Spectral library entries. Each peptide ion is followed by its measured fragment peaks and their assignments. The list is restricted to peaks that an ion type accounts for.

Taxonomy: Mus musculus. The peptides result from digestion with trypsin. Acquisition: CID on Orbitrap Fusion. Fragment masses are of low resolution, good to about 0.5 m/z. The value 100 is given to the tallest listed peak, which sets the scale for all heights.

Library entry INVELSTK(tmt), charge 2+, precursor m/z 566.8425
[376.43, 52] [y1]
[377.56, 8] [y1 iso1]
[453.26, 14] [y6++]
[456.29, 23] [b4]
[477.45, 30] [y2]
[478.60, 7] [y2 iso1]
[551.37, 11] [b5-H2O]
[552.41, 14] [b5-NH3]
[557.92, 100] [precursor-H2O++]
[638.43, 8] [b6-H2O]
[656.42, 8] [b6]
[677.46, 20] [y4]
[678.55, 10] [y4 iso1]
[739.40, 8] [b7-H2O]
[806.50, 14] [y5]
[807.66, 5] [y5 iso1]
Estimated probability: 99%

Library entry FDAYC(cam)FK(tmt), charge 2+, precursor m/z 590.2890
[235.29, 4] [a2]
[263.23, 16] [b2]
[334.30, 31] [b3]
[376.40, 64] [y1]
[377.38, 9] [y1 iso1]
[424.04, 13] [y4++]
[459.41, 21] [y5++]
[497.29, 26] [b4]
[498.31, 6] [b4 iso1]
[523.42, 91] [y2]
[524.48, 16] [y2 iso1]
[581.40, 34] [precursor-H2O++]
[629.23, 6] [a5]
[639.22, 6] [b5-H2O]
[657.21, 25] [b5]
[658.36, 9] [b5 iso1]
[683.37, 100] [y3]
[684.40, 24] [y3 iso1]
[804.27, 17] [b6]
[805.35, 7] [b6 iso1]
[846.36, 24] [y4]
[847.46, 10] [y4 iso1]
[917.28, 9] [y5]
Estimated probability: 95%

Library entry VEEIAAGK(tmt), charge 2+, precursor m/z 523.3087
[229.34, 5] [b2]
[358.31, 12] [b3]
[376.49, 17] [y1]
[377.41, 5] [y1 iso1]
[409.48, 10] [y6++]
[433.47, 100] [y2]
[434.51, 14] [y2 iso1]
[471.34, 23] [b4]
[472.33, 5] [b4 iso1]
[504.54, 58] [y3]
[505.72, 27] [y3 iso1]
[514.65, 40] [precursor-H2O++]
[542.29, 30] [b5]
[543.35, 8] [b5 iso1]
[575.36, 41] [y4]
[576.42, 9] [y4 iso1]
[595.35, 5] [b6-H2O]
[613.42, 69] [b6]
[614.48, 12] [b6 iso1]
[670.36, 12] [b7]
[671.29, 3] [b7 iso1]
[688.47, 10] [y5]
[689.54, 3] [y5 iso1]
[817.47, 4] [y6]
Estimated probability: 99%

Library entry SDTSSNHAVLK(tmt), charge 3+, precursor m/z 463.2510
[175.26, 3] [a2]
[203.32, 9] [b2]
[376.41, 25] [y1]
[377.42, 5] [y1 iso1]
[396.20, 11] [y9+++]
[441.56, 31] [b9-H2O++]
[450.46, 33] [b9++]
[457.51, 100] [precursor-H2O+++]
[489.48, 38] [y2]
[490.53, 8] [y2 iso1]
[507.17, 13] [b10++]
[543.11, 25] [y8++]
[584.64, 8] [y9-H2O++]
[588.47, 3] [y3]
[593.64, 76] [y9++]
Estimated probability: 95%